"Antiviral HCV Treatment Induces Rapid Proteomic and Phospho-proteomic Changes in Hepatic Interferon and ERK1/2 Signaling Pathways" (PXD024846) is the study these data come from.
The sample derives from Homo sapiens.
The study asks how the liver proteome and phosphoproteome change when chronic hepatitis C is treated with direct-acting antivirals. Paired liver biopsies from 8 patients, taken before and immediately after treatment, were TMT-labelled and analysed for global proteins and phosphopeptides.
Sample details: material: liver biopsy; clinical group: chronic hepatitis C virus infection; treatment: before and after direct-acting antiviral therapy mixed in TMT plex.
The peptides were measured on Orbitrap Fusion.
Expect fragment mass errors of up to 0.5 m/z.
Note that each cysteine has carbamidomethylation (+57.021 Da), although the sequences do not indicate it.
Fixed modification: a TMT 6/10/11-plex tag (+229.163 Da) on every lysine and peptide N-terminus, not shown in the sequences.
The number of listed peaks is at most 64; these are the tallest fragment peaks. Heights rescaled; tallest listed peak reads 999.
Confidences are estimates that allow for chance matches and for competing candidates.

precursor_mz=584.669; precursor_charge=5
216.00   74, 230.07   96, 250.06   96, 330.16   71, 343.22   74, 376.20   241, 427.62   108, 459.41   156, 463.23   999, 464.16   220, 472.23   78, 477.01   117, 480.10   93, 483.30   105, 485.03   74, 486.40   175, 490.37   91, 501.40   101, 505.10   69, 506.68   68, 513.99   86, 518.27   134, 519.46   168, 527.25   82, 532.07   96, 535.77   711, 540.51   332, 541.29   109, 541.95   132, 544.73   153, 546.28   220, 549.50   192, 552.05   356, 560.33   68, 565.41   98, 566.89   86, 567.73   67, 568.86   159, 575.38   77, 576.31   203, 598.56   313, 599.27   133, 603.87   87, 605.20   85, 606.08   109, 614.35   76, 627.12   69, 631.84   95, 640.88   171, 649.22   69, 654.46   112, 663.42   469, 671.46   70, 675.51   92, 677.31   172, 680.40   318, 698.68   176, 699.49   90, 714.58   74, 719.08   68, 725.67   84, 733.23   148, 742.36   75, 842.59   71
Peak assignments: y1 +K = 376.20 | y2 +S = 463.23 | y3 +I = 576.31 | y4 +T = 677.31 | y10 2+ = 675.51 | b8 2+ = 598.56 | b9 2+ +E = 663.42 | b10 2+ +A = 698.68 | b11 2+ +S = 742.36 | b6-H3PO4 2+ = 427.62 | b9-H3PO4 2+ = 614.35 | b11-H2O 2+ = 733.23 | p-H3PO4 5+ = 565.41 | y2 13C = 464.16
Interpretation: DSHS[+79.9663]SEEDEASSQTDLSQTISK, probability 0.35; DSHSS[+79.9663]EEDEASSQTDLSQTISK, probability 0.30; DS[+79.9663]HSSEEDEASSQTDLSQTISK, probability 0.30
The doubt is over which residue is modified.
Taxon: Homo sapiens; Measured neutral mass: 2918.309 Da